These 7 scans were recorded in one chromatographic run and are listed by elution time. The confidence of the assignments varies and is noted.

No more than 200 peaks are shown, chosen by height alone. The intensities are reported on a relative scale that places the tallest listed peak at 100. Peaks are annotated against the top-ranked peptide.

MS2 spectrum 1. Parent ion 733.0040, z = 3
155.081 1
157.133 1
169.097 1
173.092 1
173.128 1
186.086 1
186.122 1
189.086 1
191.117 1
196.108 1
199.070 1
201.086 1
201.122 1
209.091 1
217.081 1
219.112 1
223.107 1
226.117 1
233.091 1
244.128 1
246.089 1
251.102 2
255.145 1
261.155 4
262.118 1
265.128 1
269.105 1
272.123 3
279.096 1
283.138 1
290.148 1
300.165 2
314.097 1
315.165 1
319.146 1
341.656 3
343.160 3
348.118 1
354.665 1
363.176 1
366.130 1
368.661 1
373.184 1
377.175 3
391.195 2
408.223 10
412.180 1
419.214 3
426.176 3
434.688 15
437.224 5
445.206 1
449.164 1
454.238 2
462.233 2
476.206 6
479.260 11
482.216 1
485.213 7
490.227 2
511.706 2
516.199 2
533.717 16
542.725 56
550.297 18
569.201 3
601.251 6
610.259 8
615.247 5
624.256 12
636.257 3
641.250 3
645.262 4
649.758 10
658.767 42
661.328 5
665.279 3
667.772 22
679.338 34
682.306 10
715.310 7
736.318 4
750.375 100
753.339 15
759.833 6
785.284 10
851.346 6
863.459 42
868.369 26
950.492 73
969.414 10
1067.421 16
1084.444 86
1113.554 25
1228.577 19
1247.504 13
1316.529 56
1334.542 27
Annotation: 173.092 internal AE-CO, 173.128 internal SI-CO, 186.086 internal NA, 189.086 internal DT-CO, 191.117 internal AF-CO, 199.070 internal DT-H2O, 201.086 internal AE, 201.122 internal SI, 217.081 internal DT, 219.112 internal AF, 223.107 internal YS-CO, 233.091 internal YS-H2O, 244.128 y2-NH3+, 246.089 internal MN, 251.102 internal YS, 261.155 y2+, 262.118 internal FN, 269.105 internal HM, 272.123 internal AEA, 279.096 internal DY, 283.138 b2-NH3+, 290.148 internal AAF, 300.165 b2+, 341.656 b5++, 343.160 internal AEAA, 348.118 internal DYS-H2O, 366.130 internal DYS, 368.661 b6-NH3++, 377.175 b6++, 391.195 y3-NH3+, 408.223 y3+, 419.214 b3-H2O+, 426.176 b7-NH3++, 434.688 b7++, 437.224 b3+, 462.233 y4-NH3+, 476.206 b8-H2O++, 479.260 y4+, 485.213 b8++, 533.717 b9-H2O++, 542.725 b9++, 550.297 y5+, 615.247 b10-H2O++, 624.256 b10++, 658.767 b11-H2O++, 661.328 y6-H2O+, 665.279 b5-NH3+, 667.772 b11++, 679.338 y6+, 682.306 b5+, 715.310 b12-H2O++, 736.318 b6-NH3+, 750.375 y7+, 753.339 b6+, 759.833 b13++, 851.346 b7-NH3+, 863.459 y8+, 868.369 b7+, 950.492 y9+, 969.414 b8+, 1067.421 b9-NH3+, 1084.444 b9+, 1113.554 y10+, 1228.577 y11+, 1247.504 b10+, 1316.529 b11-H2O+, 1334.542 b11+
First choice: [+57.0215]-NKHMNADTDYSIAEAAFNK (0.40) / NK[+57.0215]HMNADTDYSIAEAAFNK (0.30)
Neutral mass: 2195.990 Da

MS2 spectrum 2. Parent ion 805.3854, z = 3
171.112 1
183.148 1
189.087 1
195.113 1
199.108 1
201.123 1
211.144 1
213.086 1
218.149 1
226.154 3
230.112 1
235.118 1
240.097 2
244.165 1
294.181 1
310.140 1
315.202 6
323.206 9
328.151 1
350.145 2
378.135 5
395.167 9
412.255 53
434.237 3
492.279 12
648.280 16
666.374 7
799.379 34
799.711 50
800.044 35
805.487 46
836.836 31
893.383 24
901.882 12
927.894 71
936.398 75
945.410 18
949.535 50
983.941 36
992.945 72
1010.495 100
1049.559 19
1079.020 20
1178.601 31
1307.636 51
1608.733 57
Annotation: 171.112 internal GI, 183.148 internal LP-CO, 189.087 internal ST, 195.113 internal PP, 201.123 y2-NH3+, 211.144 internal LP, 218.149 y2+, 226.154 internal PK, 230.112 a2+, 235.118 internal HP, 240.097 b2-H2O+, 315.202 y3+, 323.206 internal PPK, 378.135 b3-NH3+, 395.167 b3+, 412.255 y4+, 799.379 prec-H2O+++, 799.711 prec-H2O+++ M+1, 800.044 prec-H2O+++ M+2, 836.836 b15-NH3++, 893.383 b16-NH3++, 901.882 b16++, 936.398 b17-H2O++, 945.410 b17++, 992.945 b18-H2O++, 1010.495 y19++, 1079.020 y20++, 1178.601 y11+, 1307.636 y12+
First choice: QEHPESQTGIEESTNLSLPPKA plus a sodium ion in place of a proton (+21.982 Da), site not determined (0.40)
Neutral mass: 2413.134 Da

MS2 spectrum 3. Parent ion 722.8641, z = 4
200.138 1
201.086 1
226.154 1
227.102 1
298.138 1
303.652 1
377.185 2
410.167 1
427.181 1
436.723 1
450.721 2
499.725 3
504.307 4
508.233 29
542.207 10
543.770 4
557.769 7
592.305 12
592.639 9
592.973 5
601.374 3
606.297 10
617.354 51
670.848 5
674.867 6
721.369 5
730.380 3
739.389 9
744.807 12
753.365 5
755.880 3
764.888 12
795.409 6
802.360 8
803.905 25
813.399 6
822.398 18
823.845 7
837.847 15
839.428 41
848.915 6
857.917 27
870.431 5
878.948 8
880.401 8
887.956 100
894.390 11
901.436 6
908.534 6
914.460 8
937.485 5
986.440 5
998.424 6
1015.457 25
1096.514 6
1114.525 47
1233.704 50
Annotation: 201.086 internal AE, 226.154 b2+, 227.102 internal PE, 298.138 internal PAE, 303.652 b5++, 377.185 b6++, 410.167 internal FFD, 427.181 internal PAEE, 450.721 b7++, 499.725 b8-NH3++, 504.307 y8++, 508.233 b8++, 542.207 internal PAEED, 557.769 b9++, 592.305 y15+++, 592.639 y15+++ M+1, 592.973 y15+++ M+2, 601.374 y4+, 606.297 b5+, 617.354 y10++, 674.867 y11++, 730.380 y12-H2O++, 739.389 y12++, 753.365 b6+, 803.905 y13++, 839.428 y14++, 878.948 y15-H2O++, 887.956 y15++, 908.534 y7+, 937.485 y16++, 998.424 b8-NH3+, 1015.457 b8+, 1096.514 b9-H2O+, 1114.525 b9+, 1233.704 y10+
First choice: KPQDHFFDVPAEEDPEVHLGQLK[+57.0215]R (0.35) / KPQDHFFDVPAEEDPEVH[+57.0215]LGQLKR (0.35)
Neutral mass: 2887.427 Da

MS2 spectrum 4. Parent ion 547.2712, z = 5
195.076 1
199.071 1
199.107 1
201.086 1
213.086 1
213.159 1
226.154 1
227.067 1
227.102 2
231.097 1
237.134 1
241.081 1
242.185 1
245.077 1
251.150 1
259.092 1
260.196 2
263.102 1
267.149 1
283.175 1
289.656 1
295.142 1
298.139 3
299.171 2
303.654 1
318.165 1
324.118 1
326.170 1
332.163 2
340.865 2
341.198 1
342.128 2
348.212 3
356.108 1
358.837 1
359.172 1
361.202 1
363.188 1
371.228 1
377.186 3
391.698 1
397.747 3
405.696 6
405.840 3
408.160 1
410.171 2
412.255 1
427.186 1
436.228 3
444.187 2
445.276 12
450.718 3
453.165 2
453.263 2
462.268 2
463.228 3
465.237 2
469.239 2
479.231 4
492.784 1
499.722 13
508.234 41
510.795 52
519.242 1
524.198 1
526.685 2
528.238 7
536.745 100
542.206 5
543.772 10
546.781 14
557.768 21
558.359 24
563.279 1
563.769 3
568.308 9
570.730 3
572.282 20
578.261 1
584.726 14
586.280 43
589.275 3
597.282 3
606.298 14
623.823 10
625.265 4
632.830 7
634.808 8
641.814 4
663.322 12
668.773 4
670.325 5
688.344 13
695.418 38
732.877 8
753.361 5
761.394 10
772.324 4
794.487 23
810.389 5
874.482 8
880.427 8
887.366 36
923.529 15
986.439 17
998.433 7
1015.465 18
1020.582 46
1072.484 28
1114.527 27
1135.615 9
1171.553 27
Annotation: 199.107 internal PE-CO, 201.086 internal AE, 213.086 internal DP, 226.154 b2+, 227.067 internal ED-H2O, 227.102 internal PE, 231.097 internal EE-CO, 237.134 internal VH, 241.081 internal EE-H2O, 242.185 y2-H2O+, 245.077 internal ED, 251.150 internal HL, 259.092 internal EE, 260.196 y2+, 263.102 internal FD, 267.149 internal FF-CO, 295.142 internal FF, 298.139 internal PAE, 299.171 internal LGQ, 324.118 internal EDP-H2O, 326.170 internal PEV, 332.163 b5++, 340.865 y9+++, 341.198 y9+++ M+1, 342.128 internal EDP, 348.212 y6++, 371.228 y3-NH3+, 397.747 y7++, 405.696 b6++, 410.171 internal FFD, 412.255 internal LGQL, 436.228 internal HLGQ, 445.276 y4+, 453.263 y8-H2O++, 462.268 y8++, 463.228 internal PEVH, 465.237 y12+++, 469.239 b4+, 479.231 b7++, 510.795 y9++, 536.745 b8++, 542.206 internal PAEED, 558.359 y5+, 568.308 y10++, 586.280 b9++, 623.823 y11-H2O++, 632.830 y11++, 634.808 b10++, 663.322 b5+, 670.325 b11++, 688.344 y12-H2O++, 695.418 y6+, 794.487 y7+, 810.389 b6+, 923.529 y8+, 1020.582 y9+, 1072.484 b8+, 1135.615 y10+, 1171.553 b9+
First choice: KPQDH[+57.0215]FFDVPAEEDPEVHLGQLK (0.55) / K[+57.0215]PQDHFFDVPAEEDPEVHLGQLK (0.10) / [+57.0215]-KPQDHFFDVPAEEDPEVHLGQLK (0.05)
Neutral mass: 2731.320 Da

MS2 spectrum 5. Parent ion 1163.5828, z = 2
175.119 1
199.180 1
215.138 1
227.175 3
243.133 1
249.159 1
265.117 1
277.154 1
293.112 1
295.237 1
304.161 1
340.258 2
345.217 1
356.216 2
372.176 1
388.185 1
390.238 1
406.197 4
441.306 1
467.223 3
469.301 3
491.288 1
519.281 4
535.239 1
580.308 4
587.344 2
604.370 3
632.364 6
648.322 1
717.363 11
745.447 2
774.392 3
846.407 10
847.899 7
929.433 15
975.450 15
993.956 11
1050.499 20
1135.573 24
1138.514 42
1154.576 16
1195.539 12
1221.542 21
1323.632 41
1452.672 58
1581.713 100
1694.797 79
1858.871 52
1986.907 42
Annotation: 175.119 y1+, 199.180 a2+, 215.138 internal LE-CO, 227.175 b2+, 243.133 internal LE, 249.159 internal YL-CO, 265.117 internal EY-CO, 277.154 internal YL, 293.112 internal EY, 304.161 y2+, 340.258 b3+, 356.216 internal LLE, 372.176 internal LEE, 388.185 internal LEY-H2O, 406.197 internal LEY, 441.306 a4+, 467.223 y3+, 469.301 b4+, 519.281 internal LLEY, 535.239 internal EYLE, 580.308 y4+, 604.370 a5+, 632.364 b5+, 717.363 y5+, 745.447 b6+, 846.407 y6+, 847.899 y12++, 929.433 y13++, 975.450 y7+, 993.956 y14++, 1050.499 y15++, 1138.514 y8+, 1154.576 prec-H2O++, 1323.632 y9+, 1452.672 y10+, 1581.713 y11+, 1694.797 y12+, 1986.907 y14+
First choice: LLLEYLEEK[+57.0215]YEEHLYER (0.70)
Neutral mass: 2325.151 Da

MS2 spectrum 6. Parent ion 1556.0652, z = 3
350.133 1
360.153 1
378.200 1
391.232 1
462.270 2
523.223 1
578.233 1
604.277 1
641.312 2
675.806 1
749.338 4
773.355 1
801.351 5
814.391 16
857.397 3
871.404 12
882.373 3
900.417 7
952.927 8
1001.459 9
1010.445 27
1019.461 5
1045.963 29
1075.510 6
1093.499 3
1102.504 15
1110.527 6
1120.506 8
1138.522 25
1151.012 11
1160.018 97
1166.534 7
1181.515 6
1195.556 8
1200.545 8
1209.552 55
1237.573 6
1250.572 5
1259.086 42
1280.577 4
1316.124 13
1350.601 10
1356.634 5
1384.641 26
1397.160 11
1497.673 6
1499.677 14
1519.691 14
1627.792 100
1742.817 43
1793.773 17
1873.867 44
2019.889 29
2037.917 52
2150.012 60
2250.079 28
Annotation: 350.133 internal YDA, 360.153 internal PDF, 378.200 b3+, 523.223 internal MLYD, 604.277 internal PDFML, 675.806 b12++, 749.338 b13++, 773.355 a7+, 801.351 b7+, 871.404 b15++, 900.417 b8+, 952.927 b16++, 1001.459 b9+, 1010.445 b17++, 1045.963 b18++, 1075.510 y18++, 1093.499 b19-H2O++, 1102.504 b19++, 1110.527 a10+, 1120.506 b10-H2O+, 1138.522 b10+, 1151.012 b20-H2O++, 1160.018 b20++, 1200.545 b21-H2O++, 1209.552 b21++, 1250.572 b22-NH3++, 1259.086 b22++, 1350.601 b12+, 1397.160 b24++, 1497.673 b13+, 1627.792 y14+, 1742.817 y15+, 1873.867 y16+, 2019.889 b17+, 2150.012 y18+
First choice: TYLNGDHVTHPDFMLYDALDVVLYMDPM[+15.9949]CLDAFPKLVCFK (0.85)
Modified residues: oxidation on M28 | Mass error: -1.4 ppm | Share of listed intensity explained: 75% | Neutral mass: 4665.174 Da

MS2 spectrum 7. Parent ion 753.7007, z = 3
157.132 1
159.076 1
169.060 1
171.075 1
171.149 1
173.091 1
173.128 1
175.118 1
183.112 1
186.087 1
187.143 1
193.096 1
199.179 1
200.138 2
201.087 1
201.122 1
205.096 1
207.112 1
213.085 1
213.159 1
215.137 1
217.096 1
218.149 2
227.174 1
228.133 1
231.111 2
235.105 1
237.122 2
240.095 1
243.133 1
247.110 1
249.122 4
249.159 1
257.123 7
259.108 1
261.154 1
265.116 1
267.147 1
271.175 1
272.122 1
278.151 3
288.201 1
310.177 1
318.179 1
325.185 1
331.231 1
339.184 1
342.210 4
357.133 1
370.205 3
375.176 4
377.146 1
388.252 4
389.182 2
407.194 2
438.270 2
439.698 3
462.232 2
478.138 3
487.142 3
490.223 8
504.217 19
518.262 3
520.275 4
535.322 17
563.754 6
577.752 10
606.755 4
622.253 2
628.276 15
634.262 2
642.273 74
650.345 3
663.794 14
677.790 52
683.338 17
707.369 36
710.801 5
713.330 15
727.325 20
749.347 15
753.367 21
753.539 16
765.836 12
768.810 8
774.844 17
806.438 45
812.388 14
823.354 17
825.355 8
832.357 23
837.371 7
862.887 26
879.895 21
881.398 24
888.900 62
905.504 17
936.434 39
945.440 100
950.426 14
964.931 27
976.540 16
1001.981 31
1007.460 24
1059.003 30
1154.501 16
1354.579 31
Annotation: 173.091 internal EA-CO, 186.087 internal AN, 199.179 internal IL-CO, 200.138 y2-H2O+, 201.087 internal EA, 201.122 y2-NH3+, 205.096 internal FG, 218.149 y2+, 227.174 internal IL, 228.133 internal NI, 240.095 b3-NH3+, 257.123 b3+, 272.122 internal VGD, 318.179 internal FGL, 331.231 y3+, 342.210 a4+, 370.205 b4+, 377.146 internal GDFG, 388.252 y4+, 535.322 y5+, 650.345 y6+, 707.369 y7+, 749.347 b7+, 806.438 y8+, 823.354 y15-H2O++, 832.357 y15++, 879.895 y16-H2O++, 888.900 y16++, 905.504 y9+, 936.434 y17-H2O++, 945.440 y17++, 976.540 y10+, 1001.981 y18++, 1059.003 y19++, 1154.501 b10+, 1354.579 b12+
First choice: AANILLDEEFEAVVGDFGLAK with a calcium ion in place of two protons (+37.947 Da) (unlocalised) (0.90)
Neutral mass: 2258.080 Da

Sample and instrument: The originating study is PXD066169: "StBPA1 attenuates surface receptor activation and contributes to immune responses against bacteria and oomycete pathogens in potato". The biological source of the sample is Solanum tuberosum. The study examines how the potato immune regulator StBPA1 controls pattern-recognition receptor signalling and resistance to bacterial wilt and late blight. This run is an in vitro kinase assay in which recombinant GST-StBPA was incubated with the MBP-StBAK1 kinase domain, and phosphorylation sites on StBPA were mapped by LC-MS/MS. Recorded for this sample: material: recombinant protein (GST-StBPA) in vitro kinase reaction; treatment: MBP-StBAK1 kinase domain. enzyme=trypsin. Analysis was carried out on Q Exactive.